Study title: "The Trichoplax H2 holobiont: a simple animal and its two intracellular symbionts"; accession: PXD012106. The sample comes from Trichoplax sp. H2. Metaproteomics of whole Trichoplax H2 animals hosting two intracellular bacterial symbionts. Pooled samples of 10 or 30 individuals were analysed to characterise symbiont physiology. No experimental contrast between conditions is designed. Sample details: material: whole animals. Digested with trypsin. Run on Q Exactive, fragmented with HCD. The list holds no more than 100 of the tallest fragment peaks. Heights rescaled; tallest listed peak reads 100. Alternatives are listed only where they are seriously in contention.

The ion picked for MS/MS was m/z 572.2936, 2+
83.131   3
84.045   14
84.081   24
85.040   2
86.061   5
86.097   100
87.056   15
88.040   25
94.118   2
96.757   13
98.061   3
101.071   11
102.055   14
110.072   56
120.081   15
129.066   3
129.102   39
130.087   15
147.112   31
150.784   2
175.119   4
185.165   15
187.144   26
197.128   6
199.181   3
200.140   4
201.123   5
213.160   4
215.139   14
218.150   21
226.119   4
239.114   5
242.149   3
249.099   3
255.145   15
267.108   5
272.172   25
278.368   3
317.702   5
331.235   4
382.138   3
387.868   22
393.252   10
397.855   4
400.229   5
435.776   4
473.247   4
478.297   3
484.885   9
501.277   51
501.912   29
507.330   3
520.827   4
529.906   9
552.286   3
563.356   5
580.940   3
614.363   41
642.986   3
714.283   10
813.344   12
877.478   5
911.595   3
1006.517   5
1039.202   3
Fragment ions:
y1: 147.112
y2: 218.150
y3: 331.235
y8: 877.478
y9: 1006.517
b2: 267.108
b3: 382.138
b6: 714.283
b7: 813.344
y1-H2O: 129.102
y1-NH3: 130.087
y2-H2O: 200.140
y2-NH3: 201.123
b2-H2O: 249.099
a2: 239.114
imm(E-H2O): 84.045
imm(K-NH3): 84.081
imm(L/I): 86.097
imm(D): 88.040
imm(Q): 101.071
imm(E): 102.055
imm(H): 110.072
imm(F): 120.081
Ranked matches:
  HEDFQGVIAK	99%
Elemental formula: C51H78N14O16
Calculated mass: 1142.5720 Da
Matched intensity: 52%
Protein: SH3 domain-containing protein (TRIADDRAFT_59818, B3S6I6)
Location: 88-97
Residues whose order the peaks leave open: F4-G6